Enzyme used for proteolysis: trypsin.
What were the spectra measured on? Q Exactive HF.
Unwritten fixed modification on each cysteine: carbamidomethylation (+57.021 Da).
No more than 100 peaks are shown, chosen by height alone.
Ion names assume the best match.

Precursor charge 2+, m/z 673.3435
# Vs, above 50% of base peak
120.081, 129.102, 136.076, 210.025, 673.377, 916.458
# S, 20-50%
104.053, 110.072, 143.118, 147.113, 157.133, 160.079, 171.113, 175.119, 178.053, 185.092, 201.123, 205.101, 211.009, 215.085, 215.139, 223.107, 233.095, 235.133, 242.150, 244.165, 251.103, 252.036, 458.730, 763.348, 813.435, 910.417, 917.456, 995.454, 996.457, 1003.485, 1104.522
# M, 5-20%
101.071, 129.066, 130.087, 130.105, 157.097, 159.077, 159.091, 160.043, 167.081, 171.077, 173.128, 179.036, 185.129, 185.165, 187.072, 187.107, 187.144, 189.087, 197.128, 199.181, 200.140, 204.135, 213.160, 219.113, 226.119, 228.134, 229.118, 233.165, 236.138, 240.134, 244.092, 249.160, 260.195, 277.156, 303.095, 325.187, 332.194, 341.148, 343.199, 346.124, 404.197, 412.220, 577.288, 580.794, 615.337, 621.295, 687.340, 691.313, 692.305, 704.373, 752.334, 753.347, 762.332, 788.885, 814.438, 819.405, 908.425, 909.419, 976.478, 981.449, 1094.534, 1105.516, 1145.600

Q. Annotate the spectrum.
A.
- y1 +K, 147.113
- y2 +G, 204.135
- y3 +Q, 332.194
- y6 +QML, 704.373
- y7 +D, 819.405
- y8 +P, 916.458
- y8^2, 458.730
- y9 +S, 1003.485
- y10 +T, 1104.522
- b2 +GA, 129.066
- b3 +I, 242.150
- b4 +T, 343.199
- y1-H2O, 129.102
- y1-NH3, 130.087
- y2-NH3, 187.107
- y6-NH3, 687.340
- b4-H2O, 325.187
- b5-H2O, 412.220
- b8-NH3, 753.347
- a2, 101.071
- immonium M, 104.053
- y1-H2O 13C, 130.105
- y8 13C, 917.456

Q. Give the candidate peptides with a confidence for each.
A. GAITSPDQMLQGK - confident

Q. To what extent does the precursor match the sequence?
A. Since the calculated m/z is 673.3427, the error works out to +1.3 ppm.

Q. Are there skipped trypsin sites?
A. No missed sites.

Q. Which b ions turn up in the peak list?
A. b2, b3 and b4.